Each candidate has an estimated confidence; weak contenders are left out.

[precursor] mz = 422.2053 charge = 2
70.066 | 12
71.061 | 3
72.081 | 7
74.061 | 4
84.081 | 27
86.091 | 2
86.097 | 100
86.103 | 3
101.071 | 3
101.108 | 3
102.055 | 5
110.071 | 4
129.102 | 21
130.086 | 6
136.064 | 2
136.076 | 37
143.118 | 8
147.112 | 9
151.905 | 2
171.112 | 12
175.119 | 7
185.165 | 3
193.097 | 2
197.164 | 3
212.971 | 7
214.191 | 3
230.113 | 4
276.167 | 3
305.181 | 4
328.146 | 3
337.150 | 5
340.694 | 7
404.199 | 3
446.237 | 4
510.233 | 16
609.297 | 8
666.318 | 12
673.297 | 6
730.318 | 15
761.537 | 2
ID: LGYSM[Oxidation]TR
Conf.: very high
Elemental formula: C35H58N10O12S
Theoretical neutral mass: 842.3956 Da
Mass error: +0.5 ppm
Intensity explained: 62%
Bond coverage: 5 of 6
Source protein: Tumor protein p63-regulated gene 1-like protein (TPRG1L, Q32LJ4)
Residues: 264-270
Precursor neutral mass: 842.396 Da
Order not shown by the fragments: S4-M5
Labelled peaks: imm. T (74.061) | imm. L/I (86.097) | imm. Y (136.076) | a2 (143.118) | b2 (171.112) | y1 (175.119) | y2 (276.167) | y5-H2O 2+ (328.146) | y5 2+ (337.150) | y4-CH4SO (446.237) | y4 (510.233) | y5-CH4SO (609.297) | y6-CH4SO (666.318) | y5 (673.297) | y6 (730.318)

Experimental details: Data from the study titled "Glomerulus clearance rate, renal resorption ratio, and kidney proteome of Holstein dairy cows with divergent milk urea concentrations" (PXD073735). Material from Bos taurus was analysed. Protease for the digest: trypsin. The data come from Q Exactive HF.